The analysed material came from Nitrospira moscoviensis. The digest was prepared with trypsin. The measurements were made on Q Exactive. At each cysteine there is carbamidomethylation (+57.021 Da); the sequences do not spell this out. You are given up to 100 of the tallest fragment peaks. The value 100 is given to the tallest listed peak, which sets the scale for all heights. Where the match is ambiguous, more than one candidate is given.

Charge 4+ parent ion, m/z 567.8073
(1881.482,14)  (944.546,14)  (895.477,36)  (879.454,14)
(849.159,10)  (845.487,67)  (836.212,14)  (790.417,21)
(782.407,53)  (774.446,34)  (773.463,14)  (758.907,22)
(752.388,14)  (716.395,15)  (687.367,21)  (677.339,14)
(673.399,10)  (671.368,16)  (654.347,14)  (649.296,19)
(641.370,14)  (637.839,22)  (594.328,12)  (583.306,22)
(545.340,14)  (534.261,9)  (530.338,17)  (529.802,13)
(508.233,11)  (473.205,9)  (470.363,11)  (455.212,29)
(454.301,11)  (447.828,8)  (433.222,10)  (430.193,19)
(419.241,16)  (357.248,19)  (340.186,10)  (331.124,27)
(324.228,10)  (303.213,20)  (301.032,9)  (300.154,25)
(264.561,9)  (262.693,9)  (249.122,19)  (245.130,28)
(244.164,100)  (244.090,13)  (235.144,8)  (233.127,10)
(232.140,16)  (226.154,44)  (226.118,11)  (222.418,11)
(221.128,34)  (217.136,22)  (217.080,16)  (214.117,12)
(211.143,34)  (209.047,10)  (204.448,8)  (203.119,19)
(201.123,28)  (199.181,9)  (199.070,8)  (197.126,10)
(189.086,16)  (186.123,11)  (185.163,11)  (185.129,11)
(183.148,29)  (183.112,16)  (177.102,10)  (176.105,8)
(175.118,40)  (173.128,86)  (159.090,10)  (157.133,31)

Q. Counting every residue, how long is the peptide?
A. It has 20 residues.

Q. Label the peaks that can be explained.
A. y(1) +R (175.118) | y(2) +K (303.213) | y(4) +LE (545.340) | y(5) +Q (673.399) | y(6) +T (774.446) | y(7) +A (845.487) | y(8) +V (944.546) | y(9)^2 +N (529.802) | y(10)^2 +E (594.328) | y(11)^2 +S (637.839) | y(12)^2 +V (687.367) | b(2) +KP (226.154) | b(5) +ELD (583.306) | b(6) +A (654.347) | b(7) +Q (782.407) | b(8) +L (895.477) | int LDA (300.154) | int SEN (331.124) | int PEL (340.186) | int VSEN (430.193) | int PELD (455.212)

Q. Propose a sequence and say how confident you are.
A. KPELDAQLVSENVATQLEKR
Certainty: confident

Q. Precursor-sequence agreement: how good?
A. The calculated value is m/z 567.8103, and the resulting error is -5.3 ppm.

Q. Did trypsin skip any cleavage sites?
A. The chain stayed uncut after K19, which makes 1.